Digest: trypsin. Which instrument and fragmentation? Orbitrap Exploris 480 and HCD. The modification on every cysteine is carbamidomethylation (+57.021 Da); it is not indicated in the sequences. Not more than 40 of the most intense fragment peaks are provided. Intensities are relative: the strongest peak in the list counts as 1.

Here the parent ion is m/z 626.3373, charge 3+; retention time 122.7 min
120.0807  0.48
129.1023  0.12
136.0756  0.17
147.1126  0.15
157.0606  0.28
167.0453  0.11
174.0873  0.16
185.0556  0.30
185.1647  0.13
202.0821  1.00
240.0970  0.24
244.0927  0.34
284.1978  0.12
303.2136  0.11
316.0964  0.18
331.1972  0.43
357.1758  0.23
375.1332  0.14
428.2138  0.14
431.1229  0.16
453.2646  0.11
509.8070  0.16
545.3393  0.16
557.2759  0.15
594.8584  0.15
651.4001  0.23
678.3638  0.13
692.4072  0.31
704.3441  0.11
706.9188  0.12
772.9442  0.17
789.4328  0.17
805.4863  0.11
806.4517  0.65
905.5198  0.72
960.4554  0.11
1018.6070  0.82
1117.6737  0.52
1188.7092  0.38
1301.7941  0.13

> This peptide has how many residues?
Peptide length = 16 residues.

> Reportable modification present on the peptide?
No.

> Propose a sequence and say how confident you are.
SNMDQLAVIVNFLERK (0.99)

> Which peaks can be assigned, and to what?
{"y1": 147.1126, "y2": 303.2136, "y4": 545.3393, "y5": 692.4072, "y6": 806.4517, "y7": 905.5198, "y7(2+)": 453.2646, "y8": 1018.6070, "y8(2+)": 509.8070, "y9": 1117.6737, "y10": 1188.7092, "y10(2+)": 594.8584, "y11": 1301.7941, "y11(2+)": 651.4001, "y13(2+)": 772.9442, "b2": 202.0821, "y1-18": 129.1023, "y6-17": 789.4328, "y12-17(2+)": 706.9188, "b2-17": 185.0556, "b3-17": 316.0964, "b4-17": 431.1229, "a2": 174.0873, "internal DQ": 244.0927, "internal LAV": 284.1978, "internal DQL": 357.1758, "internal MDQ": 375.1332, "internal DQLA": 428.2138, "F immonium": 120.0807}

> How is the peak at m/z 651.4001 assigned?
The ion at m/z 651.4001 is y11(2+), corresponding to the last 11 residues (LAVIVNFLERK), charge 2+.

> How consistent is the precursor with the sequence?
Calculated m/z: 626.3365; error: +1.3 ppm.

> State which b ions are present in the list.
b2.

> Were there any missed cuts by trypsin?
1 (after R15).